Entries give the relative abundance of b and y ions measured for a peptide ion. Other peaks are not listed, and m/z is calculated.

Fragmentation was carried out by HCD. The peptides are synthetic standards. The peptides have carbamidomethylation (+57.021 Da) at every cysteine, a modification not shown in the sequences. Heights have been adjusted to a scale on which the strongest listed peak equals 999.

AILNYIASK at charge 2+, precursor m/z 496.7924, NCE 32
<peaks>
(147.113, 40) <y1>
(185.128, 390) <b2>
(234.145, 110) <y2>
(298.213, 30) <b3>
(305.182, 270) <y3>
(404.732, 20) <y7 2+>
(412.255, 10) <b4>
(418.266, 140) <y4>
(575.319, 50) <b5>
(581.329, 200) <y5>
(695.372, 470) <y6>
(808.456, 999) <y7>
(921.540, 20) <y8>
</peaks>

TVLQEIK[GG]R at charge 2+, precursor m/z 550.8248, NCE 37
<peaks>
(175.119, 240) <y1>
(201.123, 549) <b2>
(314.207, 40) <b3>
(417.257, 120) <y2>
(450.767, 40) <y6 2+>
(530.341, 240) <y3>
(659.383, 689) <y4>
(787.442, 719) <y5>
(900.526, 999) <y6>
(999.595, 20) <y7>
</peaks>

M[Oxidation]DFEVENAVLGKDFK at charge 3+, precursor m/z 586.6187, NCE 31
<peaks>
(147.113, 380) <y1>
(263.070, 849) <b2>
(294.181, 999) <y2>
(354.208, 130) <y6 2+>
(403.742, 30) <y7 2+>
(409.208, 160) <y3>
(410.138, 120) <b3>
(496.282, 90) <y9 2+>
(537.303, 90) <y4>
(539.181, 150) <b4>
(560.803, 220) <y10 2+>
(594.325, 669) <y5>
(610.338, 450) <y11 2+>
(638.249, 80) <b5>
(674.859, 390) <y12 2+>
(707.409, 929) <y6>
(748.393, 889) <y13 2+>
(767.292, 60) <b6>
(806.477, 340) <y7>
(877.514, 180) <y8>
(881.335, 50) <b7>
(952.372, 130) <b8>
(991.557, 180) <y9>
(1120.600, 180) <y10>
(1219.668, 80) <y11>
</peaks>

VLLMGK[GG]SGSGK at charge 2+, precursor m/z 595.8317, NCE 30
<peaks>
(147.113, 40) <y1>
(204.134, 40) <y2>
(213.160, 889) <b2>
(291.166, 40) <y3>
(326.244, 350) <b3>
(348.188, 70) <y4>
(367.693, 20) <y7 2+>
(433.213, 130) <y8 2+>
(435.220, 190) <y5>
(457.284, 20) <b4>
(489.755, 430) <y9 2+>
(546.297, 160) <y10 2+>
(677.358, 90) <y6>
(734.379, 889) <y7>
(756.444, 20) <b6>
(865.420, 999) <y8>
(978.504, 969) <y9>
(1091.588, 90) <y10>
</peaks>

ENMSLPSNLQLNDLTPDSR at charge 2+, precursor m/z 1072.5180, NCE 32
<peaks>
(244.093, 340) <b2>
(262.151, 569) <y2>
(375.133, 90) <b3>
(462.165, 100) <b4>
(474.231, 350) <y4>
(575.278, 150) <y5>
(688.362, 200) <y6>
(803.389, 110) <y7>
(917.432, 170) <y8>
(1030.516, 240) <y9>
(1158.575, 160) <y10>
(1271.659, 150) <y11>
(1569.787, 999) <y14>
</peaks>

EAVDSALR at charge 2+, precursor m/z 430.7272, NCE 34
<peaks>
(175.119, 210) <y1>
(201.087, 150) <b2>
(288.203, 80) <y2>
(359.240, 130) <y3>
(446.272, 689) <y4>
(561.299, 999) <y5>
(660.367, 280) <y6>
(731.405, 50) <y7>
</peaks>

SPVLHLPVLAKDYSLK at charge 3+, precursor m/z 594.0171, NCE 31
<peaks>
(147.113, 400) <y1>
(185.092, 420) <b2>
(260.197, 100) <y2>
(284.160, 490) <b3>
(324.197, 60) <b6 2+>
(347.229, 90) <y3>
(372.724, 240) <b7 2+>
(377.211, 120) <y6 2+>
(397.245, 140) <b4>
(412.729, 170) <y7 2+>
(422.258, 70) <b8 2+>
(469.271, 160) <y8 2+>
(510.292, 290) <y4>
(518.805, 30) <y9 2+>
(534.303, 240) <b5>
(567.332, 380) <y10 2+>
(623.874, 290) <y11 2+>
(625.319, 330) <y5>
(635.880, 90) <b12 2+>
(647.388, 589) <b6>
(692.403, 490) <y12 2+>
(717.411, 40) <b13 2+>
(744.440, 40) <b7>
(748.945, 400) <y13 2+>
(753.414, 370) <y6>
(760.927, 50) <b14 2+>
(798.480, 230) <y14 2+>
(824.451, 609) <y7>
(843.509, 290) <b8>
(847.006, 40) <y15 2+>
(937.535, 420) <y8>
(956.593, 120) <b9>
(1027.630, 70) <b10>
(1036.604, 70) <y9>
(1133.656, 999) <y10>
(1246.741, 190) <y11>
</peaks>

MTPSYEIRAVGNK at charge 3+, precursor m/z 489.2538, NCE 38
<peaks>
(131.081, 20) <y2 2+>
(147.113, 579) <y1>
(233.095, 519) <b2>
(261.156, 240) <y2>
(318.177, 400) <y3>
(330.148, 170) <b3>
(379.238, 200) <y7 2+>
(417.246, 140) <y4>
(443.759, 100) <y8 2+>
(488.283, 150) <y5>
(525.291, 340) <y9 2+>
(568.807, 899) <y10 2+>
(617.333, 579) <y11 2+>
(644.384, 250) <y6>
(757.468, 559) <y7>
(886.510, 619) <y8>
(1049.574, 679) <y9>
(1136.606, 999) <y10>
</peaks>

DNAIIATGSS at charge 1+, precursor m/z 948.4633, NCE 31
<peaks>
(193.082, 20) <y2>
(230.077, 240) <b2>
(250.103, 20) <y3>
(301.114, 999) <b3>
(351.151, 60) <y4>
(414.198, 649) <b4>
(422.188, 30) <y5>
(527.282, 130) <b5>
(535.272, 50) <y6>
(598.320, 50) <b6>
(699.367, 40) <b7>
</peaks>

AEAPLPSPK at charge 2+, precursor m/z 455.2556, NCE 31
<peaks>
(147.113, 20) <y1>
(201.087, 999) <b2>
(244.166, 250) <y2>
(272.124, 110) <b3>
(319.697, 330) <y6 2+>
(331.198, 40) <y3>
(355.216, 70) <y7 2+>
(428.250, 789) <y4>
(541.334, 150) <y5>
(638.387, 779) <y6>
(709.424, 559) <y7>
(838.467, 30) <y8>
</peaks>

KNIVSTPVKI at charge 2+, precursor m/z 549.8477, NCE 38
<peaks>
(132.102, 32) <y1>
(243.145, 161) <b2>
(260.197, 999) <y2>
(356.229, 193) <b3>
(359.265, 32) <y3>
(455.298, 161) <b4>
(456.318, 451) <y4>
(542.330, 32) <b5>
(557.366, 64) <y5>
(643.377, 258) <b6>
(644.398, 129) <y6>
(740.430, 32) <b7>
(743.466, 129) <y7>
(839.499, 97) <b8>
(856.550, 64) <y8>
(970.593, 64) <y9>
</peaks>

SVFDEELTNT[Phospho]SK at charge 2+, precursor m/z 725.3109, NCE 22
<peaks>
(147.113, 40) <y1>
(187.108, 500) <b2>
(234.145, 50) <y2>
(334.176, 140) <b3>
(415.159, 60) <y3>
(449.203, 100) <b4>
(501.213, 20) <y8 2+>
(529.202, 140) <y4>
(578.246, 120) <b5>
(630.249, 450) <y5>
(632.261, 999) <y10 2+>
(681.795, 40) <y11 2+>
(707.288, 160) <b6>
(743.333, 320) <y6>
(820.372, 90) <b7>
(872.376, 240) <y7>
(921.420, 30) <b8>
(1001.419, 220) <y8>
(1035.463, 20) <b9>
(1116.446, 400) <y9>
(1263.514, 599) <y10>
</peaks>

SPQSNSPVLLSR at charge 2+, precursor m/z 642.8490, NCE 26
<peaks>
(175.119, 70) <y1>
(185.092, 260) <b2>
(262.151, 430) <y2>
(313.151, 160) <b3>
(342.724, 40) <y6 2+>
(375.235, 270) <y3>
(400.183, 210) <b4>
(488.319, 230) <y4>
(514.226, 170) <b5>
(550.807, 340) <y10 2+>
(587.388, 30) <y5>
(599.333, 999) <y11 2+>
(601.258, 260) <b6>
(684.440, 799) <y6>
(771.472, 559) <y7>
(797.379, 60) <b8>
(885.515, 480) <y8>
(910.463, 60) <b9>
(972.547, 949) <y9>
(1023.547, 100) <b10>
(1100.606, 380) <y10>
(1110.579, 30) <b11>
</peaks>